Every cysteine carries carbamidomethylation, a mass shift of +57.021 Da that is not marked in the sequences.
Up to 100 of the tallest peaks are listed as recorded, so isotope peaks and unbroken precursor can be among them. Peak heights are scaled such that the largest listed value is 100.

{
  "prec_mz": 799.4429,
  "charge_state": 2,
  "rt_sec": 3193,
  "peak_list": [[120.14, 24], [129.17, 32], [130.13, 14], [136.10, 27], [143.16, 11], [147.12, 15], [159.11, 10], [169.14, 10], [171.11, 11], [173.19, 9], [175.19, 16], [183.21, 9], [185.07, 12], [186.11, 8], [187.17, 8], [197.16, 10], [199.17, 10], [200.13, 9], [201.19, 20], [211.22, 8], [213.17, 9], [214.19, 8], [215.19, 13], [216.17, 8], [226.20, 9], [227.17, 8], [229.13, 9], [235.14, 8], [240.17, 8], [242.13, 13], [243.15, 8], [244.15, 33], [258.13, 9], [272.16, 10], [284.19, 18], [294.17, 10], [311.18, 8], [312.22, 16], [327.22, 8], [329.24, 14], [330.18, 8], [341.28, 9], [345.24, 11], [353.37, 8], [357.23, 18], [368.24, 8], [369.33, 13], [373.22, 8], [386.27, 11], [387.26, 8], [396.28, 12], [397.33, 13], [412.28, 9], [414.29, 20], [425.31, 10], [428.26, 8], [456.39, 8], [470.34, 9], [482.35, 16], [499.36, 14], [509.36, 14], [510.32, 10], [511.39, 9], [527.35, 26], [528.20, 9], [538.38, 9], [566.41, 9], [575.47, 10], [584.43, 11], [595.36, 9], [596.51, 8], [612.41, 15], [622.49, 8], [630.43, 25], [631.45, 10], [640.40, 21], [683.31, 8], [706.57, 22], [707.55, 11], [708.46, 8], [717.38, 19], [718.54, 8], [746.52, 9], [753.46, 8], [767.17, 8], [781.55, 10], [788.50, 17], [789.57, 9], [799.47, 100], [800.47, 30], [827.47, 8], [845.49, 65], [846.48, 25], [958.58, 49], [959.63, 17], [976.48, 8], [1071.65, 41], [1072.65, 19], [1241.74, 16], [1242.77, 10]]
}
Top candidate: GADIGILIGASPSTTPK
ID confidence: 99%
Monoisotopic mass: 1596.8723 Da | Precursor error: -0.7 ppm | Organism: Exaiptasia diaphana | Measured neutral mass: 1596.871 Da | Residues the ladder does not order: G1-I4, P12-T14, T15-P16
Peak annotations: 147.12: y1 | 345.24: y3 | 630.43: y6 | 717.38: y7 | 788.50: y8 | 845.49: y9 | 958.58: y10 | 1071.65: y11 | 1241.74: y13 | 357.23: b4 | 414.29: b5 | 527.35: b6 | 640.40: b7 | 753.46: b8 | 327.22: y3-H2O | 428.26: y4-H2O | 827.47: y9-H2O | 396.28: b5-H2O | 509.36: b6-H2O | 622.49: b7-H2O | 329.24: a4 | 386.27: a5 | 499.36: a6 | 129.17: b2 or y1-H2O | 226.20: y2-H2O or b3-H2O | 244.15: b3 or y2 | 612.41: a7 or y6-H2O | 528.20: b6 M+1 | 631.45: y6 M+1 | 718.54: y7 M+1 | 789.57: y8 M+1 | 846.48: y9 M+1 | 959.63: y10 M+1 | 1072.65: y11 M+1 | 1242.77: y13 M+1

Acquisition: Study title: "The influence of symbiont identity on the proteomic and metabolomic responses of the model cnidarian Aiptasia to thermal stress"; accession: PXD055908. Sample from Exaiptasia diaphana. Sample details: material: host tissue fraction (symbionts removed). The proteins had been digested by trypsin. Mass spectrometer Orbitrap Fusion Lumos, fragmentation HCD. Fragment m/z values are accurate only to about 0.5.